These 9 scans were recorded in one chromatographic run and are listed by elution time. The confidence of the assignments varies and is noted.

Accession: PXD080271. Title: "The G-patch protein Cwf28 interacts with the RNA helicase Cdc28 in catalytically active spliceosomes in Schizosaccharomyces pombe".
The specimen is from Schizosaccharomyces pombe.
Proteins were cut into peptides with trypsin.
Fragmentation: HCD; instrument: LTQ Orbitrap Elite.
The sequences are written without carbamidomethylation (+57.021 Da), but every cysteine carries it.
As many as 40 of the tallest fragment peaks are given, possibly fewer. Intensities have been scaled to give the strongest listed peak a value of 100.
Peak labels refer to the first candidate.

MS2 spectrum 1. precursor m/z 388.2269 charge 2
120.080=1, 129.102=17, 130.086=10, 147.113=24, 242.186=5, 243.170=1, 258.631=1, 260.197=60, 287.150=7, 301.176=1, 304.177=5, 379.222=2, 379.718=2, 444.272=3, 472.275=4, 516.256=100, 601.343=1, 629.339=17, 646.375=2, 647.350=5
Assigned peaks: nothing assigned
Best hit: none found

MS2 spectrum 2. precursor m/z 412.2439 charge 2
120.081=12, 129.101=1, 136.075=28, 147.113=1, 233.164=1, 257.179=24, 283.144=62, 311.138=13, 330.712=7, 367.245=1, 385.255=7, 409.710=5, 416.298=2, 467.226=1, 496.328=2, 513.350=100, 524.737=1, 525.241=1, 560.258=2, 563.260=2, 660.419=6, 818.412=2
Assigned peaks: nothing assigned
Best hit: no reliable match

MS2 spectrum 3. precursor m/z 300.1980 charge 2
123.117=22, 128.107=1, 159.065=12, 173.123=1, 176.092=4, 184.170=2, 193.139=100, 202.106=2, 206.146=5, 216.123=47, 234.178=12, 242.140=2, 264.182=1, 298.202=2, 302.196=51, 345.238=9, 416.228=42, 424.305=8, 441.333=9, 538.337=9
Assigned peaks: nothing assigned
Best hit: none found

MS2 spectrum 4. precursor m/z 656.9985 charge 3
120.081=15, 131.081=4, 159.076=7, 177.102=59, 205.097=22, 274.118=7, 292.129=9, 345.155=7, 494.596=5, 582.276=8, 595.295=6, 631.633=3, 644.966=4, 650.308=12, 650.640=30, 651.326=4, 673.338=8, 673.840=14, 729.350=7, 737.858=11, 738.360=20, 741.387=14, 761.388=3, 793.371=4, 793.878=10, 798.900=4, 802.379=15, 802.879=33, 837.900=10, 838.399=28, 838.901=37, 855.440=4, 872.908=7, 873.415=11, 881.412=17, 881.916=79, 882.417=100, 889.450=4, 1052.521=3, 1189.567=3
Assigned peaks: 651.326 (precursor-NH3(3+)); 741.387 (y14(2+)); 798.900 (y15(2+)); 855.440 (y16(2+))
Best hit: QMLDPEISTANNPSAKPR
P(correct): 60%

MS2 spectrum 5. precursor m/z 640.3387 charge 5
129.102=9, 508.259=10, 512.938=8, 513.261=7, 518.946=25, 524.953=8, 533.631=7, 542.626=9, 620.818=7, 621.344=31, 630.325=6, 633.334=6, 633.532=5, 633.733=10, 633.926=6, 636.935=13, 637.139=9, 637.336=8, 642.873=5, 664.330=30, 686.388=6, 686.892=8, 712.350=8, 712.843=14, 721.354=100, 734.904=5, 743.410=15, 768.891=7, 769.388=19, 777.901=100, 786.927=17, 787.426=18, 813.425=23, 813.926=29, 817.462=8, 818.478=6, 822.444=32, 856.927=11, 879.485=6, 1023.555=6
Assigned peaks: 129.102 (y1-H2O); 508.259 (b4); 524.953 (b14(3+)); 620.818 (y10(2+)); 621.344 (b5); 636.935 (precursor-NH3(5+)); 637.139 (precursor-NH3(5+) M+1); 637.336 (precursor-NH3(5+) M+2); 642.873 (b11(2+)); 664.330 (y11(2+)); 686.388 (b12(2+)); 686.892 (b12(2+) M+1); 712.350 (y12-H2O(2+)); 712.843 (y12-NH3(2+)); 721.354 (y12(2+)); 734.904 (b13-NH3(2+)); 743.410 (b13(2+)); 768.891 (y13-H2O(2+)); 769.388 (y13-NH3(2+)); 777.901 (y13(2+)); 786.927 (b14(2+)); 787.426 (b14(2+) M+1); 813.926 (b15-NH3(2+)); 817.462 (b7); 822.444 (b15(2+)); 856.927 (y15(2+))
Best hit: KTMFLPVKPLESNSALNSQNEHTEVQKK
P(correct): 90%
Elemental formula: C139H229N39O45S
Calculated mass: 3196.6550 Da

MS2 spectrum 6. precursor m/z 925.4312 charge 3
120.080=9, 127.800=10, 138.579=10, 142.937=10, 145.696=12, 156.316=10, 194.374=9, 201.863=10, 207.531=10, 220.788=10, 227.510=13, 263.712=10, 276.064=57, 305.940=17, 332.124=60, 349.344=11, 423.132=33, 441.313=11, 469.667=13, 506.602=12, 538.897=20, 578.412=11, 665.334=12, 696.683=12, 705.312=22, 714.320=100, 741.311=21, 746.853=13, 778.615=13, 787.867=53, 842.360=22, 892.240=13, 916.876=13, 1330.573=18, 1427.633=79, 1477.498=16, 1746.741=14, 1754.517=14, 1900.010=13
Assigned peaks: nothing assigned
Best hit: unknown

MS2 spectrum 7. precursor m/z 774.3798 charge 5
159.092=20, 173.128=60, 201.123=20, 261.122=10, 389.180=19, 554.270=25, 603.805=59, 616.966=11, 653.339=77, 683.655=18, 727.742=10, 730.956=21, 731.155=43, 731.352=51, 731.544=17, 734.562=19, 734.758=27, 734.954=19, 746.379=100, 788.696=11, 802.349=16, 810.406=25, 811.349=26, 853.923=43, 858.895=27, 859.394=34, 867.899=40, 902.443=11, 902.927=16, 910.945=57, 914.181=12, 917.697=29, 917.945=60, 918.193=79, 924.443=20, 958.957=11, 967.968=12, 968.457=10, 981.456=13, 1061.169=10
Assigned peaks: nothing assigned
Best hit: unknown

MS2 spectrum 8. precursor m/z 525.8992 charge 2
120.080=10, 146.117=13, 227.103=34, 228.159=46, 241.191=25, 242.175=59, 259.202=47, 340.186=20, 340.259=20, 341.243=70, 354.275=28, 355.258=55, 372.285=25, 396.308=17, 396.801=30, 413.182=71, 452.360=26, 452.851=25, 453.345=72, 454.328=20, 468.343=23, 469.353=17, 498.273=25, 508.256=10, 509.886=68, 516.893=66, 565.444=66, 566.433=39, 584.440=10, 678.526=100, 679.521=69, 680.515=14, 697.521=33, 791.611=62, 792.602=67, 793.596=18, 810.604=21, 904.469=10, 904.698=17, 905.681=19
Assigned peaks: nothing assigned
Best hit: not identified

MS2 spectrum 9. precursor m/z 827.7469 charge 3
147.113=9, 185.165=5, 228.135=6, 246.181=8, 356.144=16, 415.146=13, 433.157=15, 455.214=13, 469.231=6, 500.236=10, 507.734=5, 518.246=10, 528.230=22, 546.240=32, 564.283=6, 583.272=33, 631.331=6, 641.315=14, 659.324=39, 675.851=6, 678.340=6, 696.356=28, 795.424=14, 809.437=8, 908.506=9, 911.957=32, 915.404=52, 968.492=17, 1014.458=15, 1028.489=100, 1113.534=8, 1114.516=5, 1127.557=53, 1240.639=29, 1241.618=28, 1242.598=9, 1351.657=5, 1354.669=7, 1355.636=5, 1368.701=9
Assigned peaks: nothing assigned
Best hit: none found